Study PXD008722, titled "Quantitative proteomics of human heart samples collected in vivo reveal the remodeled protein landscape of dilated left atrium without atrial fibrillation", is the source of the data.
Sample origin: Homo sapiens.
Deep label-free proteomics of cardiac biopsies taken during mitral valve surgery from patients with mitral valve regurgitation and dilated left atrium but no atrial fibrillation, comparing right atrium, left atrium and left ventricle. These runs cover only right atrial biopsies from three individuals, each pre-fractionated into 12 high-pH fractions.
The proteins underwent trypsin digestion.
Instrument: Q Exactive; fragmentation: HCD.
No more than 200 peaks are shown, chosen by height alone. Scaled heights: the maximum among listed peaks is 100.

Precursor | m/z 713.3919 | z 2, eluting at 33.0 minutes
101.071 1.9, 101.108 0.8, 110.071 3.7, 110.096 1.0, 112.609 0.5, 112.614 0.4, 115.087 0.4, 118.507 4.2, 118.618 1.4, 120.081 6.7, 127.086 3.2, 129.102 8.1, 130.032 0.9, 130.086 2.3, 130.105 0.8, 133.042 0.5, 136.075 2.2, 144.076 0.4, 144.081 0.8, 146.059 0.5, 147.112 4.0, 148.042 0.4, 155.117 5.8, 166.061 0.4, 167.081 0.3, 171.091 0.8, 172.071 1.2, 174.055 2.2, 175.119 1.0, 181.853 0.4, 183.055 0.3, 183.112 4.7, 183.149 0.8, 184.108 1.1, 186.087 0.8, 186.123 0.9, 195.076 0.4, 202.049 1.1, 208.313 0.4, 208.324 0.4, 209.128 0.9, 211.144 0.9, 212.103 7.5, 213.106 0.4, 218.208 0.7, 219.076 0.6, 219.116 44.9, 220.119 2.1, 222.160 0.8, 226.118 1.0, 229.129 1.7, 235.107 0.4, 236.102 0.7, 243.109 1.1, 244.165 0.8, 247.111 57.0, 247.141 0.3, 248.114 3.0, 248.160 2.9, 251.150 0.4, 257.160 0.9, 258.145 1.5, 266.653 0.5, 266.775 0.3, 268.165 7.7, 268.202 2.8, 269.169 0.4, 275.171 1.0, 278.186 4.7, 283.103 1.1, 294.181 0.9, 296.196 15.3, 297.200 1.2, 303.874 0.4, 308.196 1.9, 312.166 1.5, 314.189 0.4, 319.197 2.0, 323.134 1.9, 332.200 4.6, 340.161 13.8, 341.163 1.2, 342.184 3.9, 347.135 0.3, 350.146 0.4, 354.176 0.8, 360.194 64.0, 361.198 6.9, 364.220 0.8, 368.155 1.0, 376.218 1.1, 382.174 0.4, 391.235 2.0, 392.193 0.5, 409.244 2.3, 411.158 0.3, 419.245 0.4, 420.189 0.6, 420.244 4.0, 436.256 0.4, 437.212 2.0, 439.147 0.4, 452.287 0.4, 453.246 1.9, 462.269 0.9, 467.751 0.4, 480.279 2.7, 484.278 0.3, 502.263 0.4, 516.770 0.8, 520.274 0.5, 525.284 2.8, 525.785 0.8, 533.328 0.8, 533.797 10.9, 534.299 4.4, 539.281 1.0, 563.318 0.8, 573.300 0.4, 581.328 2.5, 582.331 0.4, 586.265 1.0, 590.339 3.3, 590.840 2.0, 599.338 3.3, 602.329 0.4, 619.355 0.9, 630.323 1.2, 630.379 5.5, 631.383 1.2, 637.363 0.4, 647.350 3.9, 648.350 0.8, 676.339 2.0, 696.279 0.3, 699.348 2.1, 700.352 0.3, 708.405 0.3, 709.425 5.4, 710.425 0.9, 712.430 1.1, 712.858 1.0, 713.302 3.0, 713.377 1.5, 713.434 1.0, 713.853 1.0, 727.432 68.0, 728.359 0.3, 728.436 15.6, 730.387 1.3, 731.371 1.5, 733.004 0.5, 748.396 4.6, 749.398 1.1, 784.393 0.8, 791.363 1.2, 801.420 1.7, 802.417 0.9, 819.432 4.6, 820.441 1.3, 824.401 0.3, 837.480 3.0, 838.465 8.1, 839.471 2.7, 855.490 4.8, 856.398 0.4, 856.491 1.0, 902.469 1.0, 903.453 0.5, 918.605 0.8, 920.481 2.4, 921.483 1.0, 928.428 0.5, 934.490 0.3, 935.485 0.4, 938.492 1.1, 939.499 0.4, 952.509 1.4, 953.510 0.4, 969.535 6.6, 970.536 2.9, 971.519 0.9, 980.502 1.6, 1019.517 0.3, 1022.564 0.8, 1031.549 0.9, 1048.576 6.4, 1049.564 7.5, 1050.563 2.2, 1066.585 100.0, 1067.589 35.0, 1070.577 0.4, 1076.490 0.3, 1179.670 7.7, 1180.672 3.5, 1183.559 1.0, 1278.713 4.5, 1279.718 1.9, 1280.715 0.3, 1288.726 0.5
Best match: M[Oxidation]VIPNQPPLTATK
Probability: 0.99
Mods: oxidation on M1
Chemical formula: C63H108N16O19S
Monoisotopic mass: 1424.7697 Da
Bond coverage: 11 of 12
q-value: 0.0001
Source protein: Lipoma-preferred partner (LPP, Q93052)
Order taken from the database: M1-V2
Peak identities:
147.112: y1
248.160: y2
319.197: y3
420.244: y4
533.328: y5
630.379: y6
727.432: y7
364.220: y7 2+
855.490: y8
969.535: y9
1066.585: y10
533.797: y10 2+
1179.670: y11
590.339: y11 2+
247.111: b2
360.194: b3
699.348: b6
129.102: y1-H2O
130.086: y1-NH3
709.425: y7-H2O
837.480: y8-H2O
838.465: y8-NH3
419.245: y8-H2O 2+
952.509: y9-NH3
1048.576: y10-H2O
1049.564: y10-NH3
525.284: y10-NH3 2+
581.328: y11-H2O 2+
183.112: b2-CH4SO
296.196: b3-CH4SO
342.184: b3-H2O
219.116: a2
332.200: a3
183.149: internal IP-CO
184.108: internal PN-CO
211.144: internal IP
212.103: internal PN
226.118: internal QP
243.109: internal NQ
308.196: internal PPL
340.161: internal PNQ
409.244: internal PPLT
436.256: internal QPPL
437.212: internal PNQP
453.246: internal IPNQ
480.279: internal PPLTA
484.278: internal PLTAT
647.350: internal PNQPPL
101.071: imm(Q)
101.108: imm(K)
130.105: y1-H2O iso1
213.106: internal PN iso1
220.119: a2 iso1
248.114: b2 iso1
297.200: b3-CH4SO iso1
341.163: internal PNQ iso1
361.198: b3 iso1
525.785: y10-NH3 2+ iso1
534.299: y10 2+ iso1
590.840: y11 2+ iso1
631.383: y6 iso1
648.350: internal PNQPPL iso1
700.352: b6 iso1
710.425: y7-H2O iso1
728.436: y7 iso1
839.471: y8-NH3 iso1
856.491: y8 iso1
953.510: y9-NH3 iso1
970.536: y9 iso1
1050.563: y10-NH3 iso1
1067.589: y10 iso1
1180.672: y11 iso1